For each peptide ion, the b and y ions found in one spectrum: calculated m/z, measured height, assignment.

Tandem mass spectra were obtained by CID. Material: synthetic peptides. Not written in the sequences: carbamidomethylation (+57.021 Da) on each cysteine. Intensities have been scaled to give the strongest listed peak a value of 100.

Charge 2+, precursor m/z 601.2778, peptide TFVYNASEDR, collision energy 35
249.123	42	b2
290.146	6	y2
348.192	28	b3
419.188	7	y3
477.220	15	y8^2+
506.221	36	y4
511.255	9	b4
550.754	4	y9^2+
577.258	21	y5
625.298	5	b5
691.301	41	y6
696.335	8	b6
783.367	2	b7
854.364	94	y7
912.410	3	b8
953.432	100	y8
1027.437	2	b9

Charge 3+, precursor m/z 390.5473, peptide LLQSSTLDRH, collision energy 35
156.077	2	y1
227.175	17	b2
312.178	2	y2
321.172	1	y5^2+
355.234	3	b3
364.688	2	y6^2+
408.204	9	y7^2+
427.205	3	y3
472.233	100	y8^2+
529.298	24	b5
540.289	1	y4

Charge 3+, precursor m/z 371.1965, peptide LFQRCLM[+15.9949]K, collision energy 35
147.113	2	y1
261.160	11	b2
273.163	2	b4^2+
353.179	10	b5^2+
362.186	17	y5^2+
426.215	87	y6^2+
483.238	1	b7^2+
499.749	100	y7^2+
567.263	2	y4

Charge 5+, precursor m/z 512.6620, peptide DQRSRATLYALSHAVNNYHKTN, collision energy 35
250.135	1	y4^2+
331.666	2	y5^2+
362.203	2	y3
388.688	2	y6^2+
400.194	9	b3
428.874	5	y11^3+
445.709	1	y7^2+
464.752	5	b8^2+
466.569	3	y12^3+
490.248	100	y13^3+
495.244	16	y8^2+
499.262	12	y4
500.595	8	b13^3+
524.274	11	b14^3+
530.762	6	y9^2+
546.283	5	b9^2+
557.297	7	b15^3+
581.802	13	b10^2+
582.297	22	y15^3+
595.311	11	b16^3+
599.292	6	y10^2+
615.980	2	y16^3+
633.326	48	b17^3+
638.344	13	b11^2+
639.659	4	y17^3+
642.808	3	y11^2+
643.327	4	b5
681.860	17	b12^2+
687.680	4	b18^3+
699.350	1	y12^2+
750.389	2	b13^2+

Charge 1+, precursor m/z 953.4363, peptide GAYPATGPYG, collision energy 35
336.155	4	y3
393.177	2	y4
494.225	12	y5
561.267	10	b6
618.288	13	b7
662.314	100	y7
715.341	2	b8
825.378	22	y8
878.404	32	b9

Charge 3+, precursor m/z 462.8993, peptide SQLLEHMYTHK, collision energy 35
216.098	13	b2
329.182	4	b3
473.216	3	y7^2+
529.758	20	y8^2+
586.300	100	y9^2+
620.793	2	b10^2+
650.329	2	y10^2+

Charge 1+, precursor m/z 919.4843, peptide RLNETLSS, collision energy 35
270.192	10	b2
384.235	15	b3
513.278	61	b4
536.256	9	y5
614.326	14	b5
727.410	25	b6
814.442	100	b7

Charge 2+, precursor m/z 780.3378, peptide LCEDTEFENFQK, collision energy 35
274.122	28	b2
275.171	9	y2
403.165	15	b3
406.701	2	y6^2+
422.240	17	y3
471.222	2	y7^2+
518.192	25	b4
521.746	1	y8^2+
536.283	55	y4
619.239	16	b5
665.325	51	y5
723.796	46	y11^2+
748.282	47	b6
812.394	85	y6
895.350	16	b7
941.436	42	y7
1024.393	31	b8
1042.484	42	y8
1138.436	9	b9
1157.511	46	y9
1285.504	10	b10
1286.554	100	y10
1413.563	17	b11
1446.584	1	y11